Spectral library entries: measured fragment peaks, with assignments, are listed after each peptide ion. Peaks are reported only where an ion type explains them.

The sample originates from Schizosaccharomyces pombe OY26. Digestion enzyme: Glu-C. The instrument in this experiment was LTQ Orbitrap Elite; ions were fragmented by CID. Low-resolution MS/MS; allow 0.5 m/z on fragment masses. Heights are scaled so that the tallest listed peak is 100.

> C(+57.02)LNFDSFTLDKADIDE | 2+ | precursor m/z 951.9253
{388.24, 18} (b3)
{535.18, 19} (b4)
{633.37, 16} (b5-NH3)
{650.25, 21} (b5)
{690.45, 19} (y6)
{764.60, 100} (b13^2)
{805.40, 57} (y7)
{806.46, 31} (y7+i)
{821.25, 33} (b14^2)
{918.42, 34} (y8)
{919.37, 20} (y8+i)
{1019.53, 63} (y9)
{1020.65, 37} (y9+i)
{1080.44, 16} (b9-H2O)
{1166.55, 24} (y10)
{1167.61, 21} (y10+i)
{1213.60, 32} (b10)
{1253.65, 53} (y11)
{1254.67, 49} (y11+i)
{1368.66, 46} (y12)
{1369.73, 34} (y12+i)
{1515.87, 17} (y13)
{1527.73, 25} (b13)
{1629.80, 27} (y14)
{1630.74, 33} (y14+i)
{1640.85, 17} (b14)
Probability correct: 99%

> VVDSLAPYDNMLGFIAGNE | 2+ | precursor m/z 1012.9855
{390.20, 5} (y4)
{496.14, 4} (b5-H2O)
{503.29, 5} (y5)
{514.53, 9} (b5)
{567.40, 12} (b6-H2O)
{585.26, 21} (b6)
{586.30, 11} (b6+i)
{650.13, 5} (y6)
{707.35, 11} (y7)
{708.34, 4} (y7+i)
{820.55, 6} (y8)
{845.48, 4} (b8)
{1205.52, 12} (b11)
{1206.69, 4} (b11+i)
{1301.58, 7} (b12-NH3)
{1318.67, 23} (b12)
{1319.56, 12} (b12+i)
{1375.76, 7} (b13)
{1422.71, 5} (y13-H2O)
{1423.50, 13} (y13-NH3)
{1440.66, 100} (y13)
{1441.66, 92} (y13+i)
{1511.72, 18} (y14)
{1522.69, 12} (b14)
{1635.90, 18} (b15)
{1636.85, 22} (b15+i)
{1706.87, 10} (b16)
{1707.94, 11} (b16+i)
Probability correct: 99%

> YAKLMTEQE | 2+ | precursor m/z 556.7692
{206.96, 17} (a2)
{234.97, 24} (b2)
{257.99, 26} (y2-H2O)
{276.20, 23} (y2)
{476.34, 30} (b4)
{483.49, 44} (b8^2)
{489.10, 18} (y4-NH3)
{506.22, 57} (y4)
{507.31, 26} (y4+i)
{607.27, 100} (b5)
{608.31, 35} (b5+i)
{637.30, 17} (y5)
{708.31, 32} (b6)
{750.32, 21} (y6)
{837.29, 42} (b7)
{838.39, 19} (b7+i)
{861.37, 16} (y7-NH3)
{878.43, 52} (y7)
{879.43, 19} (y7+i)
{965.38, 44} (b8)
{966.37, 19} (b8+i)
Probability correct: 99%